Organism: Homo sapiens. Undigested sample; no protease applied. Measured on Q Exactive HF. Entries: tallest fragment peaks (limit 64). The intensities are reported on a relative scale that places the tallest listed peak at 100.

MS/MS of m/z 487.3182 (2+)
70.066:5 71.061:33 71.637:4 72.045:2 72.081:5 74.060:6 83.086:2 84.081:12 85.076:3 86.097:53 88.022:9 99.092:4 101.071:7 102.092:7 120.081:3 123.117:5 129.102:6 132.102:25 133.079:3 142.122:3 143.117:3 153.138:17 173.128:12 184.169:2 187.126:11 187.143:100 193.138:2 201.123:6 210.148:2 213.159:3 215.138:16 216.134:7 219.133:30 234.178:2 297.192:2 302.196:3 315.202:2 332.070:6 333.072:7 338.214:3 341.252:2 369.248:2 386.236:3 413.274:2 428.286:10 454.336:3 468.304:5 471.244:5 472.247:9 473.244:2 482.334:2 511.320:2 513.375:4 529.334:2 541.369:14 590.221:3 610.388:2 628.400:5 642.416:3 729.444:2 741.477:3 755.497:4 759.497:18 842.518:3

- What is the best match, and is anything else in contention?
  1. TISKVLLSI, firm

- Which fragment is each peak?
  72.08 = V immonium, 74.06 = a(1), 84.08 = K-NH3 immonium, 86.10 = L/I immonium, 132.10 = y(1), 187.14 = a(2), 201.12 = y(2)-H2O, 213.16 = int(VL), 215.14 = b(2), 216.13 = int(SK), 219.13 = y(2), 297.19 = int(SKV-H2O), 315.20 = int(SKV), 341.25 = int(KVL), 369.25 = b(7)-H2O++, 413.27 = int(VLLS), 428.29 = y(8)-NH3++, 454.34 = int(KVLL), 511.32 = b(5)-H2O, 529.33 = b(5), 642.42 = b(6), 741.48 = y(7)-H2O, 755.50 = b(7), 759.50 = y(7)

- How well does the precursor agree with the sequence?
  Referenced to the computed m/z of 487.3182, the error is -0.1 ppm.

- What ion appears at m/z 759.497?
  m/z 759.497 represents y(7), namely the last 7 residues (SKVLLSI), charge 1+.